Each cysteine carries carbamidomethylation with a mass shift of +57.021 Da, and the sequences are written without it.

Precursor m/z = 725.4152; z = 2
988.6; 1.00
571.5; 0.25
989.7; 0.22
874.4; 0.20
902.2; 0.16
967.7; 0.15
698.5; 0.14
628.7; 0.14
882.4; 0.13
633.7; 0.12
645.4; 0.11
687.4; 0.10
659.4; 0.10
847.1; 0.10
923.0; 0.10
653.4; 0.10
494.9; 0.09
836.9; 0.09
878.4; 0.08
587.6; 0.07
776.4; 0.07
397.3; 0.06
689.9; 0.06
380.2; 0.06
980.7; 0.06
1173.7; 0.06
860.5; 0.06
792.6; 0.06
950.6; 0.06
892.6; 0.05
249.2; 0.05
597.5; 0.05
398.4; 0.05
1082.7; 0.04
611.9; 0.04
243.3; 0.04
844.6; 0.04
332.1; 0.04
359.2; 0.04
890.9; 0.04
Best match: IYGKPVQGVAYVR - outside chance
Annotation:
| m/z | ion |
|---|---|
| 249.2 | a2 |
| 494.9 | y9 2+ |
| 587.6 | y11 2+ |
| 792.6 | y7 |
| 874.4 | y8-NH3 |
| 988.6 | y9 |
| 989.7 | y9 iso1 |
| 1173.7 | y11 |

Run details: Taxon: Homo sapiens. Conditions of this sample: material: blood plasma, immunodepleted of 14 abundant proteins. Proteins were proteolysed with trypsin. Instrument = LTQ Orbitrap Elite; fragmentation = CID. Low-resolution MS/MS; allow 0.5 m/z on fragment masses.